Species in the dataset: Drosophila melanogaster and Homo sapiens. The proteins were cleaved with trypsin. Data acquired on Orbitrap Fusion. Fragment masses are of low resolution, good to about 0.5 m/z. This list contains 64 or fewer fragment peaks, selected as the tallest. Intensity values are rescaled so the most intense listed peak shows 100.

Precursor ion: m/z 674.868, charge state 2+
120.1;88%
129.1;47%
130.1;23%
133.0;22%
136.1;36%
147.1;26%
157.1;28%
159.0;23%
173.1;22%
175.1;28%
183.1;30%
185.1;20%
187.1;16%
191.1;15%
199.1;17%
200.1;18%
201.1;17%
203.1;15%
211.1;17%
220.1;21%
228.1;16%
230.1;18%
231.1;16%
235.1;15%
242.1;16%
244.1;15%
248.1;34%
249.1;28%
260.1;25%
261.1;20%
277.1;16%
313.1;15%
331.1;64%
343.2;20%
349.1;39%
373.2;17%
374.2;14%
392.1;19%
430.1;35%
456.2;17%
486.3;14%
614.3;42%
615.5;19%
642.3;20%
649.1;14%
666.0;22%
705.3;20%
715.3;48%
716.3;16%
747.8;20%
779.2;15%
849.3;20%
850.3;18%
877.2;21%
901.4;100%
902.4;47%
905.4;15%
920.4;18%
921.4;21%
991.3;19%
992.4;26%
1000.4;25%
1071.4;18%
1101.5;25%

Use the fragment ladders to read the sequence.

A precursor at m/z 674.868 with charge 2+ means a neutral mass of 1347.721 Da.

The y series goes from the C-terminus, and its starting value is water plus a proton (19.018):
y1 147.1: +128.1 = K/Q
y2 260.1: +113.0 = L/I
y3 373.2: +113.1 = L/I
y4 486.3: +113.1 = L/I
y? 614.3: +128.0 = a gap consistent with K/Q, or A + G
y? 715.3: +101.0 = T
y? 901.4: +186.1 = W
y? 1000.4: +99.0 = V
y? 1101.5: +101.1 = T
From the final y ion to the whole peptide (MH+): 247.2 = a gap consistent with C(+57.02) + S

From the N-terminus, the b series, with one proton (1.007) as its origin:
b2 248.1: +247.1 = a gap consistent with C(+57.02) + S
b3 349.1: +101.0 = T

Result: [gap 247.1]TVWT[gap 128.0]LLL(K/Q), incomplete where a mass is shown. Any L could be I.

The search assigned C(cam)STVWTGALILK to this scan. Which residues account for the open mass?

Gap 247.1 -> C(cam)S (247.063)
Gap 128.0 -> GA (128.059)
The peptide's calculated mass is 1347.722 Da.

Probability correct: 99%
Fragment assignments: {"y1-H2O": 129.1, "a1": 133.0, "y1": 147.1, "Imm-W": 159.0, "a2": 220.1, "b2-H2O": 230.1, "y2-H2O": 242.1, "b2": 248.1, "y2": 260.1, "b3-H2O": 331.1, "b3": 349.1, "y3": 373.2, "b4-H2O": 430.1, "y4": 486.3, "y6": 614.3, "precursor-H2O 2+": 666.0, "y7": 715.3, "y7 M+1": 716.3, "y8": 901.4, "y8 M+1": 902.4, "y9": 1000.4, "b10-H2O": 1071.4, "y10": 1101.5}